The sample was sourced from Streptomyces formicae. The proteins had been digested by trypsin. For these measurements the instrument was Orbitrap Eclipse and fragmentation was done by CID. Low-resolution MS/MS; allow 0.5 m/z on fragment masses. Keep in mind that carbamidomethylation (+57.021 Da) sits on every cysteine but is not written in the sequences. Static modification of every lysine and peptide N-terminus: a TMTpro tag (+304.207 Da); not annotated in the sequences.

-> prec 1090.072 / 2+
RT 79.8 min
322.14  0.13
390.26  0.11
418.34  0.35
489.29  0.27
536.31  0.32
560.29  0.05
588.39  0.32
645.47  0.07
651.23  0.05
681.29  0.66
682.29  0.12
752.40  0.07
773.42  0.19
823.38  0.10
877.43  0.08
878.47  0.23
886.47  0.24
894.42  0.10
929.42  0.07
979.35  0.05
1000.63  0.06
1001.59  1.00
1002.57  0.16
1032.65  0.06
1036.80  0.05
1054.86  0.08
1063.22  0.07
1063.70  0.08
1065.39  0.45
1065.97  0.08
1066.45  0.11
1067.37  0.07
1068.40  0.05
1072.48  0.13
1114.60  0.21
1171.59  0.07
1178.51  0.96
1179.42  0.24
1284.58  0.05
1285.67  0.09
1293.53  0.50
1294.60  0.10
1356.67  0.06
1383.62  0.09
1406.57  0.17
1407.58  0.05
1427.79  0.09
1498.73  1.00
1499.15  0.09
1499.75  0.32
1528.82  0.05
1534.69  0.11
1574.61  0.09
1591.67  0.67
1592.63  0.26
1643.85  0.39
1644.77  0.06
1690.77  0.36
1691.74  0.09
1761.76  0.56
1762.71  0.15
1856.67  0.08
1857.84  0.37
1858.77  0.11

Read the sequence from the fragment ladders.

The precursor ion (m/z 1090.072, charge 2+) has a neutral mass of 2178.129 Da.

Reading from the C-terminal end, the y series starts at water plus a proton (19.018):
y ion 536.31: +517.29 = a stretch of undetermined residues
y ion 651.23: +114.92 = D
y ion 752.40: +101.17 = T
y ion 823.38: +70.98 = A
y ion 894.42: +71.04 = A
y ion 1065.39: +170.97 = a gap that could be G + N
y ion 1178.51: +113.12 = L/I
y ion 1293.53: +115.02 = D
y ion 1406.57: +113.04 = L/I
y ion 1534.69: +128.12 = Q
y ion 1591.67: +56.98 = G
y ion 1690.77: +99.10 = V
y ion 1761.76: +70.99 = A
Remainder from the last y ion to MH+: 417.38 = L/I with the terminal +304.21

b ladder as read from the N-terminus, with a proton (1.007) as the base:
b1 418.34: +417.33 = L/I with the terminal +304.21
b2 489.29: +70.95 = A
b3 588.39: +99.10 = V
b4 645.47: +57.08 = G
b5 773.42: +127.95 = Q
b6 886.47: +113.05 = L/I
b7 1001.59: +115.12 = D
b8 1114.60: +113.01 = L/I
b9 1171.59: +56.99 = G
b10 1285.67: +114.08 = N
b11 1356.67: +71.00 = A
b12 1427.79: +71.12 = A
b13 1528.82: +101.03 = T
b14 1643.85: +115.03 = D
From the end of the b ladder to the whole peptide (MH+, less water): 517.28 = a stretch of undetermined residues

These singly charged ions give only part of the sequence: LAVGQLDLGNAATD[517.29]. Each L may be isoleucine.

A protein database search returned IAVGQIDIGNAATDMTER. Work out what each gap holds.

- MTER: calculated 517.232, observed 517.29
Calculated mass 2178.128 Da; observed 2178.129 Da.

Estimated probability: 0.99
Peak labels: 390.26 a1; 418.34 b1; 489.29 b2; 536.31 y4; 560.29 a3; 588.39 b3; 645.47 b4; 651.23 y5; 752.40 y6; 773.42 b5; 823.38 y7; 886.47 b6; 894.42 y8; 1001.59 b7; 1002.57 b7 isotope; 1065.39 y10; 1114.60 b8; 1171.59 b9; 1178.51 y11; 1179.42 y11 isotope; 1285.67 b10; 1293.53 y12; 1294.60 y12 isotope; 1356.67 b11; 1406.57 y13; 1407.58 y13 isotope; 1427.79 b12; 1528.82 b13; 1534.69 y14; 1574.61 y15-NH3; 1591.67 y15; 1592.63 y15 isotope; 1643.85 b14; 1644.77 b14 isotope; 1690.77 y16; 1691.74 y16 isotope; 1761.76 y17; 1762.71 y17 isotope; 1857.84 b16-H2O; 1858.77 b16-H2O isotope